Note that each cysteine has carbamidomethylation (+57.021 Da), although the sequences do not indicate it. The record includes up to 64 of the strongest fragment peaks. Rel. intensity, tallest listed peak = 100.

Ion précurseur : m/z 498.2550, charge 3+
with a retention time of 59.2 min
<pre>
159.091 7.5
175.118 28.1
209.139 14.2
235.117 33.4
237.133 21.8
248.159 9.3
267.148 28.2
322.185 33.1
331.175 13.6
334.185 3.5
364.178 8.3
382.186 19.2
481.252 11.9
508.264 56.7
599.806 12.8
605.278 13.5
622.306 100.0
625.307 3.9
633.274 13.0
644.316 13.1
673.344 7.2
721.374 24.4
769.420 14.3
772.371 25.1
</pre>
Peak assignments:
* 175.118 = y1
* 322.185 = y2
* 508.264 = y3
* 622.306 = y4
* 721.374 = y5
* 673.344 = y10(2+)
* 382.186 = b3
* 481.252 = b4
* 644.316 = b5
* 772.371 = b6
* 605.278 = y4-NH3
* 364.178 = b3-H2O
* 209.139 = int. HV-CO
* 235.117 = int. PH
* 237.133 = int. HV
* 334.185 = int. PHV
* 625.307 = int. PHVYQ
* 159.091 = immonium W
Suggested sequence: FPHVYQVNWFR [near certain, 99%]
Bonds covered: 9 of 10
Measured neutral mass: 1491.743 Da

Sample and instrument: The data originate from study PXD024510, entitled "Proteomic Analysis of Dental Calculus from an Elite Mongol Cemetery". Sample details: organism: Homo sapiens; material: dental calculus (archaeological); extract: SP3 protein extraction, trypsin digest. The digestion used trypsin. For these measurements the instrument was Q Exactive.